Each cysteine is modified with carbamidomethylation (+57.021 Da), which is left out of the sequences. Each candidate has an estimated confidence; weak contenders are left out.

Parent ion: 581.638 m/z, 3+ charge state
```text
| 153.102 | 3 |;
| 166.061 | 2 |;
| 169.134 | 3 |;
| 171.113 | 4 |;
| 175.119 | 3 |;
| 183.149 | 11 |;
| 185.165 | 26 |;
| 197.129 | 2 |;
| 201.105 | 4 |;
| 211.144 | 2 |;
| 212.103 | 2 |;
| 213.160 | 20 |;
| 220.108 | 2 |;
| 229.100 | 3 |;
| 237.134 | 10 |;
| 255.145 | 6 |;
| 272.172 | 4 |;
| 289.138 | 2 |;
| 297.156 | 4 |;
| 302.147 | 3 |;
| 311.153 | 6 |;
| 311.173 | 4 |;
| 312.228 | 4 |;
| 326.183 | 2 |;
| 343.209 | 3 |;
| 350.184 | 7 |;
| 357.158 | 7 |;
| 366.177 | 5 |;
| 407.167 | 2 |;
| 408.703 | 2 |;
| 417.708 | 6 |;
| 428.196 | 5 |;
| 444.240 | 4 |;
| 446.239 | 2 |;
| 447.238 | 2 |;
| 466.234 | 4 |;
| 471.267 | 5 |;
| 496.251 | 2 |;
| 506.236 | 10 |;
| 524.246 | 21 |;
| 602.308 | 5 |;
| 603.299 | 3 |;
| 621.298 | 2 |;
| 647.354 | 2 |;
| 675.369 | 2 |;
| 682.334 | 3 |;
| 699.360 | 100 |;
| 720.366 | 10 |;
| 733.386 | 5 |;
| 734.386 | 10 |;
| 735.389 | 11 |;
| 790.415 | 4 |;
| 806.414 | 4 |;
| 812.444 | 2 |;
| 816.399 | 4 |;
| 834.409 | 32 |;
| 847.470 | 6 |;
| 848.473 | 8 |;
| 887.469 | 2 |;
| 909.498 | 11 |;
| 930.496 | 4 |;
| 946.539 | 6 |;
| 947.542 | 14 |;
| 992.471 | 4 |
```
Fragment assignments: 175.119 (y1), 272.172 (y2), 343.209 (y3), 471.267 (y4), 602.308 (y5), 699.360 (y6), 350.184 (y6^2+), 812.444 (y7), 909.498 (y8), 237.134 (b2), 366.177 (b3), 212.103 (b4^2+), 524.246 (b5), 621.298 (b6), 311.153 (b6^2+), 720.366 (b7), 834.409 (b8), 417.708 (b8^2+), 466.234 (b9^2+), 255.145 (y2-17), 326.183 (y3-17), 682.334 (y6-17), 506.236 (b5-18), 302.147 (b6-18^2+), 816.399 (b8-18), 408.703 (b8-18^2+), 496.251 (a5), 806.414 (a8), 169.134 (internal-PV-28), 183.149 (internal-PL-28), 197.129 (internal-PV), 201.105 (internal-PM-28), 211.144 (internal-PL), 229.100 (internal-PM), 297.156 (internal-QAP), 311.173 (internal-PVN), 357.158 (internal-PMQ), 428.196 (internal-PMQA)
Peptide: VHEGTPVNPLPMQAPR
ID confidence: 99%
PTMs: none
Formula: C76H123N23O22S
Theoretical neutral mass: 1741.8934 Da
Protein match: peptidoglycan glycosyltransferase (SPO3725, Q5LM39)
Location: 742-757
Measured neutral mass: 1741.892 Da

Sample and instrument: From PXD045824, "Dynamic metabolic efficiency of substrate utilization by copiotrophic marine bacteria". The study covers Alteromonas macleodii and Ruegeria pomeroyi DSS-3. Sample details: strain: DSS-3; material: cells; medium: glucose + acetate. The proteins had been digested by trypsin. Instrument = Orbitrap Fusion.